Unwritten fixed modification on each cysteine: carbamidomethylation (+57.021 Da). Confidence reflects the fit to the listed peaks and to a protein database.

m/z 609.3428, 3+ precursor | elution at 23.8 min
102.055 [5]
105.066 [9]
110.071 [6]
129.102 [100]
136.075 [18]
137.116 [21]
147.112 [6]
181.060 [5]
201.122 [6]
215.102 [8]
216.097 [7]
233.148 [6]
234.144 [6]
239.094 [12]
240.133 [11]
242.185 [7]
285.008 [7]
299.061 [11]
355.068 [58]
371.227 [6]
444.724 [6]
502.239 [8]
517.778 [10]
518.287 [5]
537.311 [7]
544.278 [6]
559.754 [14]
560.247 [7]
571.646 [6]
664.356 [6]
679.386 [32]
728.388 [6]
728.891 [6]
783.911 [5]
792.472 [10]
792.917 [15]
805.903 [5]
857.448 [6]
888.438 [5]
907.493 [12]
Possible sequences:
#1 LKEKYEKDIAAYRAK, probability 99%
Molecular formula: C83H136N22O24 | Error: -1.8 ppm | Measured neutral mass: 1825.007 Da | Stretches of unproven order: Y5-K7, Y12-A14
Assigned peaks: y1-H2O+ = 129.10, y6+ = 679.39, imm. Y = 136.08, y13++ = 792.92, y8+ = 907.49, y7+ = 792.47, b8++ = 517.78, y4+ = 537.31, b2+ = 242.19, y14+++ = 571.65, y1+ = 147.11, y2-NH3+ = 201.12, y11++ = 664.36, b3+ = 371.23, imm. E = 102.06, y13-H2O++ = 783.91

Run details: In terms of species, the sample is from Homo sapiens. Sample details: material: cell lysate; method: SILAC, Q Exactive; silac pair: MCF-10A vs MCF-7. Protease for the digest: trypsin. For these spectra the fragmentation method was HCD.